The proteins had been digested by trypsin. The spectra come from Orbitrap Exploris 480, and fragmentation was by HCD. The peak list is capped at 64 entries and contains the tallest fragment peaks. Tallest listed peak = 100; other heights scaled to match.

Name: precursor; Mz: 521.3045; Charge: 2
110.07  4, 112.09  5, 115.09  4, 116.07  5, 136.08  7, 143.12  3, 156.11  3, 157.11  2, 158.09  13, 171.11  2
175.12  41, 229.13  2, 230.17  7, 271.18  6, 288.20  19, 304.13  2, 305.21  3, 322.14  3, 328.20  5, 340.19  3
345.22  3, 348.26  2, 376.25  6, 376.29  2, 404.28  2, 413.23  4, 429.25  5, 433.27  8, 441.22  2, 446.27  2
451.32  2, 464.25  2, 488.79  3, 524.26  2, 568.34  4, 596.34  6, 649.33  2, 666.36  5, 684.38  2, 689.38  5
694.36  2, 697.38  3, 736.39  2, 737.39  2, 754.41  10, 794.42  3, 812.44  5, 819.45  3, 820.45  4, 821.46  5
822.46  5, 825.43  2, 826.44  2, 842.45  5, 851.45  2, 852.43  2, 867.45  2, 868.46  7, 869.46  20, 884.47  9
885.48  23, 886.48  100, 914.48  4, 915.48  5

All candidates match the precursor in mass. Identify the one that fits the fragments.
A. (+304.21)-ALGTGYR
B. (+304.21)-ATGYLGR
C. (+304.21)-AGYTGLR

C fits best.

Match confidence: 99%
Assignments: imm(R-NH3) = 112.09 | imm(Y) = 136.08 | y1-H2O = 157.11 | y1-NH3 = 158.09 | y1 = 175.12 | y2-NH3 = 271.18 | y2 = 288.20 | internal GYT-H2O = 304.13 | cleaved tag = 305.21 | internal GYT = 322.14 | y3-NH3 = 328.20 | y3 = 345.22 | a1 = 348.26 | b1 = 376.25 | y4-NH3 = 429.25 | b2 = 433.27 | y4 = 446.27 | a3 = 568.34 | b3 = 596.34 | y6-NH3 = 649.33 | y6 = 666.36 | b4 = 697.38 | b5-H2O = 736.39 | b5 = 754.41